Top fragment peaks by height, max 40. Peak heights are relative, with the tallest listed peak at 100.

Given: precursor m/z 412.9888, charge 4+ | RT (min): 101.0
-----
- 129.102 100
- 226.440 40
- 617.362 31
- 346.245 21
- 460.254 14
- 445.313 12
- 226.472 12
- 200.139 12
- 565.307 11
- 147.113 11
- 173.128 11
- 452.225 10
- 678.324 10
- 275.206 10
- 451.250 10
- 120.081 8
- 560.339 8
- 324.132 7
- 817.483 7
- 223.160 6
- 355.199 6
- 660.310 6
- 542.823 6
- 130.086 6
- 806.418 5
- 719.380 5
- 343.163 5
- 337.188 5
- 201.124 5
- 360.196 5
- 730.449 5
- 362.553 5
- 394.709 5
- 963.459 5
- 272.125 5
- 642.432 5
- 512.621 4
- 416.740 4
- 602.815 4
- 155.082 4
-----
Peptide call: IKGEHPGLSIGDVAKK
Match confidence: firm
Chemical formula: C73H125N21O22; Calculated monoisotopic mass: 1647.9308 Da; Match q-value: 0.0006; Residues whose order the peaks leave open: K2-H5, P6-G7
Ion assignments:
mz,ion
147.113,y1
275.206,y2
346.245,y3
445.313,y4
223.160,y4^2
560.339,y5
617.362,y6
730.449,y7
817.483,y8
542.823,y11^2
512.621,y15^3
565.307,b5
719.380,b7
360.196,b7^2
416.740,b8^2
460.254,b9^2
602.815,b12^2
129.102,y1-18
130.086,y1-17
451.250,b9-18^2
272.125,internal GDV
324.132,internal GEH
343.163,internal GDVA
355.199,internal PGLS
452.225,internal KGEH

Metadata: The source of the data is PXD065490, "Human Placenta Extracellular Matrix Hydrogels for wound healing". Taxonomy: Homo sapiens. Sample details: material: decellularized placental extracellular matrix. For digestion, trypsin was used. Spectra were acquired on Orbitrap Exploris 480.